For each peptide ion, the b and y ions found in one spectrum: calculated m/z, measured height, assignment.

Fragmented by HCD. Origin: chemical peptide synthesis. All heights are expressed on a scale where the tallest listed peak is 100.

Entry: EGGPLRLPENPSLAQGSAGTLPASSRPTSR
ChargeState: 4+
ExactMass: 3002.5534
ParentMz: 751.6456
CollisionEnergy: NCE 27
data:
  341.146: 3  # b4
  454.230: 1  # b5
  479.757: 4  # y9²⁺
  524.941: 3  # y16³⁺
  532.280: 6  # b10²⁺
  536.299: 3  # y10²⁺
  548.620: 2  # y17³⁺
  580.807: 4  # b11²⁺
  586.823: 5  # y11²⁺
  610.331: 5  # b6
  615.333: 51  # y12²⁺
  624.323: 14  # b12²⁺
  647.676: 19  # y20³⁺
  650.852: 20  # y13²⁺
  680.865: 10  # b13²⁺
  694.368: 27  # y14²⁺
  716.383: 17  # b14²⁺
  722.879: 100  # y15²⁺
  761.056: 2  # y23³⁺
  780.412: 6  # b15²⁺
  786.908: 55  # y16²⁺
  808.923: 5  # b16²⁺
  820.468: 1  # b8
  822.427: 61  # y17²⁺
  852.439: 1  # b17²⁺
  878.969: 16  # y18²⁺
  922.485: 5  # y19²⁺
  949.510: 4  # b9
  971.011: 8  # y20²⁺
  1063.553: 16  # b10
  1247.638: 3  # b12
  1360.722: 4  # b13
  1431.759: 4  # b14

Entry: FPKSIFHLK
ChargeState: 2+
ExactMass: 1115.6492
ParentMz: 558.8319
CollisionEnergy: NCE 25
data:
  147.113: 10  # y1
  245.128: 13  # b2
  260.197: 15  # y2
  373.223: 9  # b3
  397.256: 2  # y3
  429.237: 17  # b7²⁺
  436.771: 78  # y7²⁺
  460.255: 2  # b4
  485.298: 100  # y8²⁺
  485.779: 37  # b8²⁺
  544.324: 8  # y4
  657.408: 7  # y5
  720.408: 2  # b6
  744.440: 37  # y6
  857.467: 13  # b7
  872.535: 32  # y7
  969.588: 6  # y8
  970.551: 12  # b8

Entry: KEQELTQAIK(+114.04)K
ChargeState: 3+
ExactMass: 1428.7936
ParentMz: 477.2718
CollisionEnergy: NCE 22
data:
  147.113: 7  # y1
  251.671: 6  # y3²⁺
  258.127: 1  # b4²⁺
  287.190: 12  # y4²⁺
  314.669: 9  # b5²⁺
  351.219: 19  # y5²⁺
  365.193: 49  # b6²⁺
  386.203: 5  # b3
  389.251: 31  # y2
  401.743: 24  # y6²⁺
  429.222: 15  # b7²⁺
  464.740: 27  # b8²⁺
  502.335: 65  # y3
  515.246: 36  # b4
  521.282: 2  # b9²⁺
  522.806: 2  # y8²⁺
  573.372: 100  # y4
  586.835: 1  # y9²⁺
  628.330: 56  # b5
  642.351: 6  # b10²⁺
  651.357: 2  # y10²⁺
  701.430: 34  # y5
  729.378: 25  # b6
  802.478: 9  # y6
  857.436: 13  # b7
  928.473: 8  # b8
  1041.557: 1  # b9

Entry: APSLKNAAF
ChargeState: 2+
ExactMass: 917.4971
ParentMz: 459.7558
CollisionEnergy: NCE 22
data:
  166.086: 57  # y1
  169.097: 20  # b2
  237.123: 9  # y2
  256.129: 4  # b3
  341.698: 10  # b7²⁺
  369.213: 6  # b4
  375.711: 3  # y7²⁺
  377.216: 27  # b8²⁺
  424.237: 100  # y8²⁺
  497.308: 2  # b5
  550.298: 9  # y5
  611.351: 2  # b6
  663.382: 6  # y6
  682.388: 14  # b7
  750.414: 36  # y7
  753.425: 43  # b8
  847.467: 4  # y8

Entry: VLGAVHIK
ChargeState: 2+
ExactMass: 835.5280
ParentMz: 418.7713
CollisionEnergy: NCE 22
data:
  147.113: 3  # y1
  213.160: 43  # b2
  260.197: 2  # y2
  270.181: 3  # b3
  312.695: 3  # y6²⁺
  341.218: 1  # b4
  369.237: 19  # y7²⁺
  397.256: 3  # y3
  496.324: 4  # y4
  567.361: 3  # y5
  624.383: 100  # y6
  737.467: 14  # y7

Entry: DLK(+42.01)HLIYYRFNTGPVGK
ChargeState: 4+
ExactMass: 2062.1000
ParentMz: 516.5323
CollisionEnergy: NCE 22
data:
  204.134: 2  # y2
  229.118: 11  # b2
  325.187: 2  # b5²⁺
  381.729: 6  # b6²⁺
  399.224: 2  # b3
  400.255: 5  # y4
  434.559: 5  # y11³⁺
  463.261: 2  # b7²⁺
  472.254: 2  # y12³⁺
  488.272: 5  # y9²⁺
  536.283: 6  # b4
  555.635: 9  # y14³⁺
  569.804: 17  # y10²⁺
  612.337: 100  # y15³⁺
  649.367: 11  # b5
  650.032: 4  # y16³⁺
  651.336: 65  # y11²⁺
  707.878: 8  # y12²⁺
  762.451: 4  # b6
  764.420: 3  # y13²⁺
  832.433: 4  # b13²⁺
  832.949: 3  # y14²⁺

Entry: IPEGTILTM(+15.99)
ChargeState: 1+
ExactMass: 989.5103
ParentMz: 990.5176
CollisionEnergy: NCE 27
data:
  166.053: 5  # y1
  211.144: 5  # b2
  267.101: 17  # y2
  340.187: 4  # b3
  380.185: 11  # y3
  397.208: 3  # b4
  493.269: 7  # y4
  498.256: 47  # b5
  594.317: 2  # y5
  611.340: 100  # b6
  651.338: 5  # y6
  724.424: 46  # b7
  780.381: 2  # y7
  825.472: 17  # b8
  877.434: 31  # y8

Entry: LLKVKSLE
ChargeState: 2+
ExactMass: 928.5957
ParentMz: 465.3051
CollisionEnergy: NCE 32
data:
  148.060: 26  # y1
  227.175: 16  # b2
  261.145: 7  # y2
  348.177: 3  # y3
  352.221: 23  # y6²⁺
  408.763: 17  # y7²⁺
  454.339: 10  # b4
  476.271: 33  # y4
  575.340: 48  # y5
  582.434: 3  # b5
  669.466: 16  # b6
  703.435: 100  # y6
  816.519: 25  # y7

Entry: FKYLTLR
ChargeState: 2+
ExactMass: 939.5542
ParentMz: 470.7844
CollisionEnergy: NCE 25
data:
  175.119: 2  # y1
  276.171: 22  # b2
  389.251: 7  # y3
  397.250: 17  # y6²⁺
  439.234: 6  # b3
  502.335: 17  # y4
  552.318: 1  # b4
  665.398: 100  # y5
  793.493: 3  # y6

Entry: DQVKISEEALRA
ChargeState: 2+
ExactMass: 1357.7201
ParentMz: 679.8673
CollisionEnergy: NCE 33
data:
  244.093: 100  # b2
  246.156: 3  # y2
  343.161: 19  # b3
  359.240: 2  # y3
  430.277: 8  # y4
  471.256: 2  # b4
  508.790: 17  # y9²⁺
  558.325: 7  # y10²⁺
  559.320: 7  # y5
  584.340: 9  # b5
  622.354: 3  # y11²⁺
  635.344: 2  # b11²⁺
  671.372: 6  # b6
  688.362: 6  # y6
  775.394: 51  # y7
  888.479: 42  # y8
  1016.573: 24  # y9
  1115.642: 7  # y10

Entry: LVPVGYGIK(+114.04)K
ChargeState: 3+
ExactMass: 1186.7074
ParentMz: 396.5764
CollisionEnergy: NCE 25
data:
  147.113: 5  # y1
  213.160: 31  # b2
  251.671: 2  # y3²⁺
  361.713: 2  # y5²⁺
  389.251: 19  # y2
  390.224: 1  # y6²⁺
  439.758: 3  # y7²⁺
  466.302: 2  # b5
  488.285: 100  # y8²⁺
  502.335: 5  # y3
  537.819: 2  # y9²⁺
  559.356: 20  # y4
  722.420: 14  # y5
  779.441: 88  # y6
  878.509: 23  # y7